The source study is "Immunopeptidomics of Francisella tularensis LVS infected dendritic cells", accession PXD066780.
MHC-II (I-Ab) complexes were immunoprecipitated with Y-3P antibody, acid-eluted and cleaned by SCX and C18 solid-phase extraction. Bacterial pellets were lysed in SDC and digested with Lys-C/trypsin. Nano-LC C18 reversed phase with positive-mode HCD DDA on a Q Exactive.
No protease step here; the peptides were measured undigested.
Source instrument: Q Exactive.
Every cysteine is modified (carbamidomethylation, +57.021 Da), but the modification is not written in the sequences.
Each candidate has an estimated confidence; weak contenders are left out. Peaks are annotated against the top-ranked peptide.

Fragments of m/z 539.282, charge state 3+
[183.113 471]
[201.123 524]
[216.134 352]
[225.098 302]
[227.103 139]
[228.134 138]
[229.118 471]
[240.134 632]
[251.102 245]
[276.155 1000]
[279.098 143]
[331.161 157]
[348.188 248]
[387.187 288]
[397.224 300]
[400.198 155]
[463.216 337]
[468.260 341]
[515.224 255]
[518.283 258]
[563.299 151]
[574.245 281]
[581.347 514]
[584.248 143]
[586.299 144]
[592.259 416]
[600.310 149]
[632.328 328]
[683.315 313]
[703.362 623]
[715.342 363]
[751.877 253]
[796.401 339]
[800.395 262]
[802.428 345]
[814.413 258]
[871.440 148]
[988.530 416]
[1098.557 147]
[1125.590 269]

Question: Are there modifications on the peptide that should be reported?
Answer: The answer is no.

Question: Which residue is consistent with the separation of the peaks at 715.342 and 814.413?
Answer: A difference of 99.071 is observed; it matches valine (V), residue mass 99.068.

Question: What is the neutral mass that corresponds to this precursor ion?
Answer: The expression (m/z − 1.00728) × 3 evaluates to 1614.824 Da.

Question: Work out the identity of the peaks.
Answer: a2 (201.123); internal-HS (225.098); internal-NL (228.134); b2 (229.118); internal-DY-CO (251.102); y2 (276.155); internal-DY (279.098); y3-H2O (387.187); internal-YVH (400.198); internal-DYVH (515.224); y4 (518.283); y10++ (563.299); y5 (632.328); y6 (703.362); b6 (715.342); y13++ (751.877); b7-H2O (796.401); y7 (802.428); b7 (814.413); y9 (988.530); b10 (1098.557); y10 (1125.590)

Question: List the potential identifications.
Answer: LDYVHSVVANLEKE
Confidence: near certain

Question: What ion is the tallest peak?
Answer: Assignment for m/z 276.155: y2, i.e. the last 2 residues (KE), charge 1+.

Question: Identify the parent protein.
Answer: Alpha-1,3-mannosyl-glycoprotein 4-beta-N-acetylglucosaminyltransferase A (Mgat4a, Q812G0, Mus musculus), residues 182 to 195.

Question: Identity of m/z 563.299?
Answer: The signal at m/z 563.299 corresponds to y10++, namely the last 10 residues (HSVVANLEKE), charge 2+.

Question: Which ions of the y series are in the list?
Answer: y2, y4, y5, y6, y7, y9, y10 and y13.